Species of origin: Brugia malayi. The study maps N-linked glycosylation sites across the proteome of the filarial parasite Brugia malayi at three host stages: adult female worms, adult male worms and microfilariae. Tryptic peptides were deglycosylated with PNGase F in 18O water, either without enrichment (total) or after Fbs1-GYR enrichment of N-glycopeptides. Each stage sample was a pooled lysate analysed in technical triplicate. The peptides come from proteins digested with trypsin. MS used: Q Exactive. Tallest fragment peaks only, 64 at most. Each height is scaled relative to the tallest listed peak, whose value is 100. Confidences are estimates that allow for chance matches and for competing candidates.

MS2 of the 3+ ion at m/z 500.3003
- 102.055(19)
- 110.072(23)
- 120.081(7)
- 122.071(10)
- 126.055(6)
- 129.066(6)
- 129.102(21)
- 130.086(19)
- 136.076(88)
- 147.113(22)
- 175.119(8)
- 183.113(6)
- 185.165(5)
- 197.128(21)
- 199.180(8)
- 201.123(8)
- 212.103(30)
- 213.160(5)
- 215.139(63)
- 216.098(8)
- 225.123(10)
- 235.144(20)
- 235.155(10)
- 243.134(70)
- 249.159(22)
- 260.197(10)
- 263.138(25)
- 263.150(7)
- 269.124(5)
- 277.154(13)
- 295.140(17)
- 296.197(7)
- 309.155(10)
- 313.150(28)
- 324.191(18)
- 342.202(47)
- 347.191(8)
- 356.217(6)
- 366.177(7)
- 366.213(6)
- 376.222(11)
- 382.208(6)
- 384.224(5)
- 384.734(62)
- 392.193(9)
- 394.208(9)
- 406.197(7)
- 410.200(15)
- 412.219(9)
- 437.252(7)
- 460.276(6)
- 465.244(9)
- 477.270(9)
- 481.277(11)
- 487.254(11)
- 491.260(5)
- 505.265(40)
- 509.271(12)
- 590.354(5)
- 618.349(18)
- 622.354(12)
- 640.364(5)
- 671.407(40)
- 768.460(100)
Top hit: EIVYIIPPNTVLK (prob. 0.99)
Modifications: none
Chemical formula: C72H119N15O19
Precursor mass error: -1.1 ppm
Intensity explained: 80%
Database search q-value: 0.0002
Source protein: BMA-IFB-1, isoform b (bma-ifb-1, A0A0J9XVJ6)
Taxon: Brugia malayi
Labelled peaks:
102.055  a(1)
129.102  y(1)-H2O
130.086  y(1)-NH3
136.076  imm(Y)
147.113  y(1)
183.113  TV-H2O internal
185.165  IV-CO internal
201.123  TV internal
212.103  PN internal
213.160  IV internal
215.139  a(2)
216.098  NT internal
225.123  b(2)-H2O
235.144  VY-CO internal
243.134  b(2)
249.159  YI-CO internal
260.197  y(2)
263.138  VY internal
277.154  YI internal
295.140  PNT-H2O internal
309.155  PPN internal
313.150  PNT internal
324.191  b(3)-H2O
342.202  b(3)
376.222  y(7)-NH3++
384.734  y(7)++
410.200  PPNT internal
412.219  PNTV internal
477.270  a(4)
487.254  b(4)-H2O
505.265  b(4)
509.271  PPNTV internal
590.354  a(5)
618.349  b(5)
622.354  PPNTVL internal
671.407  y(6)
768.460  y(7)